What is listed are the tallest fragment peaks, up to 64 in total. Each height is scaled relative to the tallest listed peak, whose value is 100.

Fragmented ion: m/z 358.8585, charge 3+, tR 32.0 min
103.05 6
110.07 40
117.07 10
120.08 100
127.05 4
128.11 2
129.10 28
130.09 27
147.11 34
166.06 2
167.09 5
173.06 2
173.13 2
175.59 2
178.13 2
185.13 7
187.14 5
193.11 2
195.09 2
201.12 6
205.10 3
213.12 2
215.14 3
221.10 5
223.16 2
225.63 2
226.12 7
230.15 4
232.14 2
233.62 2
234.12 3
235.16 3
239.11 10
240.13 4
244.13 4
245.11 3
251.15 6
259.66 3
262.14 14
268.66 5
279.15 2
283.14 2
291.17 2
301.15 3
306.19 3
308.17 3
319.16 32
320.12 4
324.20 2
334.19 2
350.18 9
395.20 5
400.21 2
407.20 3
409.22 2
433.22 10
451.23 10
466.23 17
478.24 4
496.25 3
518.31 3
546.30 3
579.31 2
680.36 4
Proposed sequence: [Carbamidomethyl]-SLHTLFGDK
Posterior probability: 70%
Fragment ions: 120.08 Imm-F, 110.07 Imm-H, 147.11 y1, 319.16 y3, 129.10 y1-H2O, 130.09 y1-NH3, 466.23 y4, 262.14 y2, 117.07 a1, 239.11 internal HT, 251.15 internal LH, 187.14 internal TL-CO, 221.10 internal HT-H2O, 395.20 b3, 230.15 a2, 240.13 b2-H2O, 478.24 b4-H2O, 320.12 internal FGD, 244.13 y2-H2O, 680.36 y6, 245.11 y2-NH3, 205.10 internal FG, 215.14 internal TL, 301.15 y3-H2O, 496.25 b4, 409.22 y7 2+, 400.21 y7-H2O 2+, 173.06 internal GD, 233.62 y4 2+, 223.16 internal LH-CO, 579.31 y5

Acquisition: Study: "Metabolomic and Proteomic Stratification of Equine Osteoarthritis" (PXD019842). The sample derives from Equus caballus. The sample: material: synovial fluid; extract: native (no depletion). The peptides come from proteins digested with trypsin. Mass spectrometer: Q Exactive.